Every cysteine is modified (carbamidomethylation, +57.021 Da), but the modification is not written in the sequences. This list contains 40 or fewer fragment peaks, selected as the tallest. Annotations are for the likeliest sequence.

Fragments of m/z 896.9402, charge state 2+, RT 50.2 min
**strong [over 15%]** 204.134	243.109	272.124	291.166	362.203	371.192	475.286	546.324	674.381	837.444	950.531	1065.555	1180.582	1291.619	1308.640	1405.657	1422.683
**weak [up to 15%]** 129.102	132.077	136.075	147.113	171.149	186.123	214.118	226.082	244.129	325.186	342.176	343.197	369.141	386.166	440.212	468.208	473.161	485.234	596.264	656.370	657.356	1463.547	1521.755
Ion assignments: 272.124 b3, 1422.683 y13, 1180.582 y11, 362.203 y4, 837.444 y8, 291.166 y3, 546.324 y6, 674.381 y7, 475.286 y5, 1065.555 y10, 1308.640 y12, 204.134 y2, 371.192 b4, 1291.619 y12-NH3, 950.531 y9, 243.109 internal NQ, 1405.657 y13-NH3, 244.129 a3, 129.102 y1-H2O, 343.197 a4, 657.356 y7-NH3, 147.113 y1, 596.264 b6-NH3, 468.208 b5-NH3, 1521.755 y14, 485.234 b5, 214.118 internal VN, 473.161 internal NQDD, 342.176 internal VNQ, 136.075 Imm-Y, 186.123 y2-H2O, 656.370 y7-H2O
Rank 1: GDVVNQDDLYQALASGK - very strong, 99%
Mods: none
Elemental formula: C76H121N21O29
Calculated mass: 1791.8639 Da
Precursor error: +1.1 ppm
Share of listed intensity explained: 94%
Bonds covered: 14 of 16
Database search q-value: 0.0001
Taxon: Homo sapiens
Neutral mass: 1791.866 Da
Order not fixed by the main ion series: G1-V3

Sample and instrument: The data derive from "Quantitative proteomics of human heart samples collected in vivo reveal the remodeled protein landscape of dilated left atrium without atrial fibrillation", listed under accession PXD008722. Taxonomy: Homo sapiens. Experimental condition: material: right atrium biopsy; clinical group: mitral valve regurgitation; fraction: 10. Protease: trypsin. Spectra were acquired by HCD fragmentation; the instrument was Q Exactive.